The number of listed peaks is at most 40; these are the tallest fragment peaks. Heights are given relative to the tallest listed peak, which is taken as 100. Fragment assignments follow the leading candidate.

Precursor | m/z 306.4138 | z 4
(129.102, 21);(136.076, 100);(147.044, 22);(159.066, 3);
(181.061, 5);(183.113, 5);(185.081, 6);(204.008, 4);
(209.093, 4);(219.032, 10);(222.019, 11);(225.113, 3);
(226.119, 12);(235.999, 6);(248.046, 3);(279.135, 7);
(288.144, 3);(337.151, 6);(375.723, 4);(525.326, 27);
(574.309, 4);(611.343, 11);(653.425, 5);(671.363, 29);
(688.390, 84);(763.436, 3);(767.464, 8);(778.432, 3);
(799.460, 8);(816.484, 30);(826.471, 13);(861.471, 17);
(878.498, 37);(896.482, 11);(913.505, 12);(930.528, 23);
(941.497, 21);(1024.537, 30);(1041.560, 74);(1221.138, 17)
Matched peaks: 136.076 = imm. Y; 688.390 = y5; 1041.560 = b8; 816.484 = y6; 1024.537 = b8-NH3; 671.363 = y5-NH3; 930.528 = y7; 913.505 = y7-NH3; 799.460 = y6-NH3; 279.135 = y2; 574.309 = y4-NH3
Leading candidate: YENKPRRPY
Posterior probability: 99%
Mods: none; Molecular formula: C55H83N17O15; Precursor error: +0.5 ppm; Intensity explained: 57%; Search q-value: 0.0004; Protein match: Neurotensin/neuromedin N (NTS, P30990); Residues: 153-161; Protein's organism: Homo sapiens; Measured neutral mass: 1221.626 Da; Residues whose order the peaks leave open: Y1-E2, P5-R7

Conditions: The sample under study is from Homo sapiens. The sample: material: lung tumor tissue; clinical group: non-small cell lung carcinoma; extract: MHC class I immunoprecipitation (W6/32), eluted peptides. No protease was used to prepare these peptides. The mass spectrometer used for acquisition was orbitrap.